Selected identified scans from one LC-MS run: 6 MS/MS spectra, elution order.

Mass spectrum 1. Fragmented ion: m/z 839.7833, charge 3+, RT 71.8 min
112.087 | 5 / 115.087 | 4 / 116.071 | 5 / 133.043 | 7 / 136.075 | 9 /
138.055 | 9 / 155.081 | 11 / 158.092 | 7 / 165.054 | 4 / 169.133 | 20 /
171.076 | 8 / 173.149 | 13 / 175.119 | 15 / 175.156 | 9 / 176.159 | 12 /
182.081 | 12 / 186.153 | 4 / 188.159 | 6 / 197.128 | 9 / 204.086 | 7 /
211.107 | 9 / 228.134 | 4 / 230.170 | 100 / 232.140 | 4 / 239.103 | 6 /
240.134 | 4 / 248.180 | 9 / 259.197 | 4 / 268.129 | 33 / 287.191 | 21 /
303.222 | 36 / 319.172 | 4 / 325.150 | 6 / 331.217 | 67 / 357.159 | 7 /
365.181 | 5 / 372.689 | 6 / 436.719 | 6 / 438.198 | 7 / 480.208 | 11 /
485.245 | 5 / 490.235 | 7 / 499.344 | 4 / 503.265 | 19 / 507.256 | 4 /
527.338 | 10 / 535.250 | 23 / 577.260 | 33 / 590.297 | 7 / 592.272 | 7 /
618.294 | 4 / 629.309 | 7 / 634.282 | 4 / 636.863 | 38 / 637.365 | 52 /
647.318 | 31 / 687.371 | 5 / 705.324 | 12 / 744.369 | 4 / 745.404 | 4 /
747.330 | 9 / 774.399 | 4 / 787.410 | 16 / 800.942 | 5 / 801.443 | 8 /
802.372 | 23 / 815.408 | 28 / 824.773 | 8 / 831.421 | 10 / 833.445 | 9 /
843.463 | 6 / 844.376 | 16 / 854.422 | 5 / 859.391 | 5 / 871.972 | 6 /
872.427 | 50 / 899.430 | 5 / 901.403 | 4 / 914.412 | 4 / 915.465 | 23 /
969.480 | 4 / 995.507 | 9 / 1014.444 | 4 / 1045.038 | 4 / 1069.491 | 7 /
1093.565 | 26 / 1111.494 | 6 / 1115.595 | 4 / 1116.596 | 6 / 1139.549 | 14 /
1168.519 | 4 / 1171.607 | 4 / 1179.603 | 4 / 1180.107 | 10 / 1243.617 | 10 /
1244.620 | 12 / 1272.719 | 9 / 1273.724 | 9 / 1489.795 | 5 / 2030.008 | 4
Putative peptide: [TMT6plex]-TPVC[Carbamidomethyl]SGPVTDK[TMT6plex]PLSQGNSGR selected as M+2
Certainty: very strong
Fragment ions:
  230.170 cleaved tag
  331.217 b1
  637.365 y10(2+)+i
  636.863 y10(2+)
  303.222 a1
  915.465 y9
  175.119 y1
  1244.620 b10+i
  705.324 y7
  1243.617 b10
  831.421 b6
  527.338 b3
  1273.724 y10+i
  1272.719 y10
  833.445 p-NH3(3+)
  801.443 b11(2+)+i
  357.159 int. PVC[Carbamidomethyl]
  490.235 y5
  133.043 C(cam) immonium
  158.092 y1-NH3
  687.371 b4
  112.087 R-NH3 immonium
  800.942 b11(2+)
  618.294 y6
  232.140 y2
  499.344 a3
  319.172 y3
  774.399 b5

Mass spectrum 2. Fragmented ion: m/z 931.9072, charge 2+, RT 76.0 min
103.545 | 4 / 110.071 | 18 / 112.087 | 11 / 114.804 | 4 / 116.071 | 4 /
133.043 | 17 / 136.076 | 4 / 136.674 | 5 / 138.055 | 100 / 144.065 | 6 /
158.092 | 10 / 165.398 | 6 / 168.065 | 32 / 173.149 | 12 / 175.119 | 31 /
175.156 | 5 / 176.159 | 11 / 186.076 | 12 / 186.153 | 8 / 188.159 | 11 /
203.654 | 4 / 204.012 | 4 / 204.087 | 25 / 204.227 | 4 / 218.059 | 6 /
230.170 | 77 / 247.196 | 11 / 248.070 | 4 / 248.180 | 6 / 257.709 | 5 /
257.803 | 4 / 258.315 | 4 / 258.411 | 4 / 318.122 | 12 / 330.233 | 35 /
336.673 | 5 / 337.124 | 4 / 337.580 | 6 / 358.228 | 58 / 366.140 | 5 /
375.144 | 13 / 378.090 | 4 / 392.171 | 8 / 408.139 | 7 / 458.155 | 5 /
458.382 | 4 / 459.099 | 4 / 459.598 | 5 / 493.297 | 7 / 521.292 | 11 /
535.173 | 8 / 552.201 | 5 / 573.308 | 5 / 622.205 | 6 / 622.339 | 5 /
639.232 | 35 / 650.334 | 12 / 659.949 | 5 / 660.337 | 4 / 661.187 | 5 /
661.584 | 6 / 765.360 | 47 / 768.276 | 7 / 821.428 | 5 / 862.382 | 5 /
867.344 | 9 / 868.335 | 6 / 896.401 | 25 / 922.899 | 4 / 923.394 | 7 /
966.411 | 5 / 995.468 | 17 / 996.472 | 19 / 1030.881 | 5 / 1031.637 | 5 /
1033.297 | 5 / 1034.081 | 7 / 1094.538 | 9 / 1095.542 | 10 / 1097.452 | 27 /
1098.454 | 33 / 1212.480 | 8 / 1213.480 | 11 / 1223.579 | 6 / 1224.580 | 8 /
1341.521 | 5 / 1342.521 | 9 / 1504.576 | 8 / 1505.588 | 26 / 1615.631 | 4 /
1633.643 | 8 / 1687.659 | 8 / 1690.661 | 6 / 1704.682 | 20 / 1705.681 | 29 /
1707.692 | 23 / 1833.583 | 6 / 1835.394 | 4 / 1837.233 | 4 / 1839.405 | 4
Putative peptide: [TMT6plex]-QYEDMVVESC[Carbamidomethyl]GC[Carbamidomethyl]R selected as M+1
Certainty: very strong
Fragment ions:
  230.170 cleaved tag
  358.228 b1
  765.360 b4
  639.232 y5
  330.233 a1
  1098.454 y9+i
  175.119 y1
  1097.452 y9
  1505.588 y12+i
  896.401 b5
  996.472 b6+i
  995.468 b6
  133.043 C(cam) immonium
  375.144 y3-NH3
  318.122 y2-NH3
  650.334 b3
  112.087 R-NH3 immonium
  1213.480 y10+i
  521.292 b2
  1095.542 b7+i
  158.092 y1-NH3
  1342.521 y11+i
  867.344 y7
  1094.538 b7
  1504.576 y12
  1224.580 b8+i
  535.173 y4-NH3
  1212.480 y10
  392.171 y3
  768.276 y6
  923.394 p-NH3(2+)+i
  408.139 int. YED
  493.297 a2
  622.205 y5-NH3
  1223.579 b8
  552.201 y4
  622.339 a3
  966.411 y8
  1341.521 y11
  922.899 p-NH3(2+)
  378.090 int. C[Carbamidomethyl]GC[Carbamidomethyl]
  136.076 Y immonium

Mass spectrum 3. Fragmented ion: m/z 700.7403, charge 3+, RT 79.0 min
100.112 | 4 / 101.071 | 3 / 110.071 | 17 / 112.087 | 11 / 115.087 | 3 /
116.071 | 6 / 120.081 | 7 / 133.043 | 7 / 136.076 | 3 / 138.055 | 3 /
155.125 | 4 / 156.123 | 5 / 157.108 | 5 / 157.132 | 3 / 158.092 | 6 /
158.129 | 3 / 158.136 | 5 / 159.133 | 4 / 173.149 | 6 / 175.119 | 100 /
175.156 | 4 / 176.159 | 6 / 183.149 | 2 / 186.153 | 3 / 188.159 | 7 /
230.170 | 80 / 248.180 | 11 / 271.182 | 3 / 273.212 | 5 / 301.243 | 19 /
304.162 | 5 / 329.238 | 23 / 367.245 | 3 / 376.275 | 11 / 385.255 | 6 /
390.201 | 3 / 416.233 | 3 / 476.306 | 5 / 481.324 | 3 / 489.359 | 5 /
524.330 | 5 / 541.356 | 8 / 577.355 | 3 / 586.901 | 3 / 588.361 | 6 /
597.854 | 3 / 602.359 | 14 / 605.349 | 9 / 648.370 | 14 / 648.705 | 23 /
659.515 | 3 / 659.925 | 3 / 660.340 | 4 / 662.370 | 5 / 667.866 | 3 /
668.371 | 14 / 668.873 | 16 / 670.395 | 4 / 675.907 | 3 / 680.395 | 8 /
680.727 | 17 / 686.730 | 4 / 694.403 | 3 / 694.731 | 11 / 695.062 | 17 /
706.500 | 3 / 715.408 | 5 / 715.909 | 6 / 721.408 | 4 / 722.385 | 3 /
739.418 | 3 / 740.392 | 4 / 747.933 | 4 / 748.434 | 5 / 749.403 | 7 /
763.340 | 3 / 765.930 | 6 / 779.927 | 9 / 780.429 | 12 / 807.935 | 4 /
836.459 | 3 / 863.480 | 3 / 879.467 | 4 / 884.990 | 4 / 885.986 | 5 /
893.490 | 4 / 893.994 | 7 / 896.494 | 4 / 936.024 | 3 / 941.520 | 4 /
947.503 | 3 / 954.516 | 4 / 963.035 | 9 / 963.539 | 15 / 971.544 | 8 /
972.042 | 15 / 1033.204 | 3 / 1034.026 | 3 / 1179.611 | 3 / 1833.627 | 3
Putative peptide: [TMT6plex]-VFEGSPK[TMT6plex]PEEPLRR selected as M+1
Certainty: very strong
Fragment ions:
  175.119 y1
  230.170 cleaved tag
  329.238 b1
  301.243 a1
  695.062 p-NH3(3+)+i
  602.359 b7(2+)
  780.429 b10(2+)+i
  694.731 p-NH3(3+)
  112.087 R-NH3 immonium
  605.349 b3
  779.927 b10(2+)
  541.356 y4
  749.403 b5
  120.081 F immonium
  715.909 b9(2+)+i
  158.092 y1-NH3
  476.306 b2
  662.370 b4
  157.108 y1-H2O
  885.986 y13(2+)
  715.408 b9(2+)
  524.330 y4-NH3
  748.434 y11(2+)+i
  879.467 y7-NH3
  896.494 y7
  884.990 b12(2+)
  721.408 a5
  747.933 y11(2+)
  670.395 y5
  694.403 p-H2O(3+)
  577.355 a3
  367.245 int. PLR
  739.418 y11-NH3(2+)
  722.385 int. PEEPLR
  271.182 y4(2+)
  675.907 y9(2+)

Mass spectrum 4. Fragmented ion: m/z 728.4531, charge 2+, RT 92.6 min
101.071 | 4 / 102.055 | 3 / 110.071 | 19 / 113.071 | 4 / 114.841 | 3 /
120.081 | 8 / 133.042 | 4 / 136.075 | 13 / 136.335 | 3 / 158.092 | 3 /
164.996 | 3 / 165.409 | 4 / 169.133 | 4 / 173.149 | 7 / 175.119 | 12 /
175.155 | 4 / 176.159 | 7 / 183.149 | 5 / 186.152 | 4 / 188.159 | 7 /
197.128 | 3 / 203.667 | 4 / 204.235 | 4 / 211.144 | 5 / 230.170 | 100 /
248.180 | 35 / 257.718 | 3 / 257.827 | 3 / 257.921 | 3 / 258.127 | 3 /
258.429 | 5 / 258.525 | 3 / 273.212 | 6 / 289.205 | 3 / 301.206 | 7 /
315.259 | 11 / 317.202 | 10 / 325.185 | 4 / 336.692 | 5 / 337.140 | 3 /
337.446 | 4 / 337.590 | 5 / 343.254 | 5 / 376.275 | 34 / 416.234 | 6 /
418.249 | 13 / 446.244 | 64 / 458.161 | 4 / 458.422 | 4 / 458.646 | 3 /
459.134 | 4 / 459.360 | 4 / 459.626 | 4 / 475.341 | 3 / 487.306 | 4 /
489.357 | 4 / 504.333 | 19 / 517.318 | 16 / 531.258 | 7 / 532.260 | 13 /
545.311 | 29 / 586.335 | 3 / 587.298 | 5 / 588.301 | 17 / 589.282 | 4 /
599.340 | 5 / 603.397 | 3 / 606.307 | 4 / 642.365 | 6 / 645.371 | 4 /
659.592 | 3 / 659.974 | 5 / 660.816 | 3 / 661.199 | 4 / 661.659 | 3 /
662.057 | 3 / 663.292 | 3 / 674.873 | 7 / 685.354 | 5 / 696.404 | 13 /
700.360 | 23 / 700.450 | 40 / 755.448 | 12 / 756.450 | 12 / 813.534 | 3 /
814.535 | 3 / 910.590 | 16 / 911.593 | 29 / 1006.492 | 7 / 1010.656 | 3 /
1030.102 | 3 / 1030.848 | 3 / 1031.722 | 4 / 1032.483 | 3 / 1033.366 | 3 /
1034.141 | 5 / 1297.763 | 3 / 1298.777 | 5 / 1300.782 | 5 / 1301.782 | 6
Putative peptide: [TMT6plex]-SEVPLPVQK[TMT6plex] selected as M+1
Certainty: very strong
Fragment ions:
  230.170 cleaved tag
  446.244 b2
  700.450 y4
  376.275 y1
  545.311 b3
  911.593 y6+i
  504.333 y2
  910.590 y6
  517.318 a3
  418.249 a2
  756.450 b5+i
  755.448 b5
  317.202 b1
  642.365 b4
  325.185 int. PVQ
  101.071 Q immonium
  487.306 y2-NH3
  814.535 y5+i
  813.534 y5
  102.055 E immonium
  289.205 a1
  603.397 y3

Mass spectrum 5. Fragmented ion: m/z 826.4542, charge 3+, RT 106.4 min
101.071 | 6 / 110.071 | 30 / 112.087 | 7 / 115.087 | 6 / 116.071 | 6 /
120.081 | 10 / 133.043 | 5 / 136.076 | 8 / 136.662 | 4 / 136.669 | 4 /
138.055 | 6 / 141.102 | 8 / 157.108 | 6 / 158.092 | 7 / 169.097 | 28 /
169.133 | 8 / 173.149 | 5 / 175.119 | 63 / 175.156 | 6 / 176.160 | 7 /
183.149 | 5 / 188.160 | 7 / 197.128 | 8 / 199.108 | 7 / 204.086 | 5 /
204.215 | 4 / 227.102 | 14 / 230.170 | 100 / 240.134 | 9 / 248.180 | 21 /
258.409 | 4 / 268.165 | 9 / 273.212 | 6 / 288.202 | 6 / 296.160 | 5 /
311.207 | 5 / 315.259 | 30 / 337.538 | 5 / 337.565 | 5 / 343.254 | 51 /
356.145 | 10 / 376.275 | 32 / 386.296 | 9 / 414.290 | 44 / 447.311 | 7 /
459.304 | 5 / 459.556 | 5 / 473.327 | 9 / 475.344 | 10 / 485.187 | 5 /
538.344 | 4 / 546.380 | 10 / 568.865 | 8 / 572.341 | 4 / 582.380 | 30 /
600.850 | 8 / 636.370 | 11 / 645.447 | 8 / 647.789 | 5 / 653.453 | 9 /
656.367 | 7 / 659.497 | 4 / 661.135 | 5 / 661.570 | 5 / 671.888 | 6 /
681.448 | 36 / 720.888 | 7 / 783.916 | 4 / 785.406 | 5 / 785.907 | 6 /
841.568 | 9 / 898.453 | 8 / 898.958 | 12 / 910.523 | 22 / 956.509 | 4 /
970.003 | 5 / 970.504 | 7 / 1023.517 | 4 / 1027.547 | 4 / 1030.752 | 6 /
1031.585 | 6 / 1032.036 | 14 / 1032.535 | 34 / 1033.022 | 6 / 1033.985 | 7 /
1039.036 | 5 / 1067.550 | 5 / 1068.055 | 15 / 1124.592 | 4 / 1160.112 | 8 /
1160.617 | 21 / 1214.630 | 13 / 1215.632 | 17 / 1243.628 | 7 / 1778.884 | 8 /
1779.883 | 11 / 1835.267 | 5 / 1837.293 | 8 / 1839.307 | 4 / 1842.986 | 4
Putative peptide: [TMT6plex]-LAPAVPEEESSARPQFHILR selected as M+1
Certainty: very strong
Fragment ions:
  230.170 cleaved tag
  175.119 y1
  343.254 b1
  414.290 b2
  681.448 b5
  1032.535 y18(2+)+i
  315.259 a1
  110.071 H immonium
  582.380 b4
  910.523 y7
  1068.055 y19(2+)+i
  1032.036 y18(2+)
  898.958 y15(2+)+i
  1779.883 y15-NH3+i
  356.145 int. PEE
  120.081 F immonium
  653.453 a5
  240.134 int. APA
  268.165 int. PAV
  386.296 a2
  1778.884 y15-NH3
  898.453 y15(2+)
  158.092 y1-NH3
  970.504 b16(2+)+i
  720.888 y12(2+)
  112.087 R-NH3 immonium
  656.367 y11(2+)
  101.071 Q immonium
  785.907 y13(2+)+i
  288.202 y2
  157.108 y1-H2O
  1067.550 y19(2+)
  485.187 int. PEEE
  785.406 y13(2+)
  970.003 b16(2+)
  538.344 y4
  783.916 b13(2+)
  1023.517 y18-NH3(2+)

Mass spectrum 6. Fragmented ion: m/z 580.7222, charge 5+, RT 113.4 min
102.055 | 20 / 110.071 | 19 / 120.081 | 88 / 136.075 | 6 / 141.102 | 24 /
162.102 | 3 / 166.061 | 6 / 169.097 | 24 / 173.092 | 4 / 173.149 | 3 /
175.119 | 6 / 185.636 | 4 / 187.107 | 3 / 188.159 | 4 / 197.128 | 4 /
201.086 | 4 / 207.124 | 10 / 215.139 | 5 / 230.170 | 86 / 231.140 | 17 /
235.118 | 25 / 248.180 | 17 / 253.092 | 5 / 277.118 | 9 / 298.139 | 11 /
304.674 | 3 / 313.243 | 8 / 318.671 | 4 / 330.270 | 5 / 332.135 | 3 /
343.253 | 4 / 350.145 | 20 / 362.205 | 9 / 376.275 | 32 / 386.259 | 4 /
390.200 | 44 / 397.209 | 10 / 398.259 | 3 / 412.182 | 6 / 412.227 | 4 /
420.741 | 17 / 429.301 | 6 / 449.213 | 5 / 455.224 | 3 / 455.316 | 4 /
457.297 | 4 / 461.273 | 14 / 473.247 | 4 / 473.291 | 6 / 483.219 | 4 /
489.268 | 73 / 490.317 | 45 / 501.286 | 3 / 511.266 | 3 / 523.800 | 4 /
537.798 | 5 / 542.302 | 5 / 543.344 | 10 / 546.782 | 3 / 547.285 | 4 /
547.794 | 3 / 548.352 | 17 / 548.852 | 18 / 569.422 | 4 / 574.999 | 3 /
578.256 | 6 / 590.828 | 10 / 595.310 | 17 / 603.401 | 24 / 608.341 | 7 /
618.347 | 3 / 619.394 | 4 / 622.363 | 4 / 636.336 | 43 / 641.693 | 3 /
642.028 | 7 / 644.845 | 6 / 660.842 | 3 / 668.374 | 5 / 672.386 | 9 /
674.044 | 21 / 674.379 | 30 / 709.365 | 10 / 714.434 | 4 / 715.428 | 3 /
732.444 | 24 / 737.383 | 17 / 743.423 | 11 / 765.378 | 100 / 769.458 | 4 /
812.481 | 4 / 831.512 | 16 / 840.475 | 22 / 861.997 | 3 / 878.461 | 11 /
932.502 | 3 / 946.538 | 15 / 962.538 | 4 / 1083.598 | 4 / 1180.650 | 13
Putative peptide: [TMT6plex]-C[Carbamidomethyl]VFELPAENAK[TMT6plex]PHDVEINK[TMT6plex] selected as M+2
Certainty: very strong
Fragment ions:
  765.378 b4
  120.081 F immonium
  230.170 cleaved tag
  489.268 b2
  490.317 y2
  390.200 b1
  636.336 b3
  376.275 y1
  674.379 y14(3+)+i
  235.118 int. PH
  603.401 y3
  141.102 int. PA-CO
  169.097 int. PA
  732.444 y4
  840.475 int. PAENAK[TMT6plex]
  674.044 y14(3+)
  350.145 int. PHD
  102.055 E immonium
  110.071 H immonium
  737.383 a4
  831.512 y5
  946.538 y6
  461.273 a2
  1180.650 y8
  298.139 int. PAE
  878.461 b5
  590.828 y8(2+)
  543.344 int. NAK[TMT6plex]
  207.124 int. PH-CO
  277.118 int. FE
  362.205 a1
  672.386 int. ENAK[TMT6plex]
  608.341 a3
  642.028 y13(3+)+i
  578.256 int. PHDVE
  429.301 int. AK[TMT6plex]
  412.182 int. PAEN
  473.291 y2-NH3
  253.092 int. HD
  542.302 y7(2+)
  449.213 int. PHDV
  483.219 int. PAENA
  769.458 y9(2+)
  1083.598 y7
  455.316 int. K[TMT6plex]P
  173.092 int. AE-CO
  714.434 y4-H2O
  201.086 int. AE
  861.997 y11(2+)
  641.693 y13(3+)
  574.999 y11(3+)

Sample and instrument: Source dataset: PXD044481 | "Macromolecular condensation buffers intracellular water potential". Organism(s): Mus musculus. The proteins had been digested by trypsin. The measurements used Q Exactive as the mass spectrometer and HCD for fragmentation.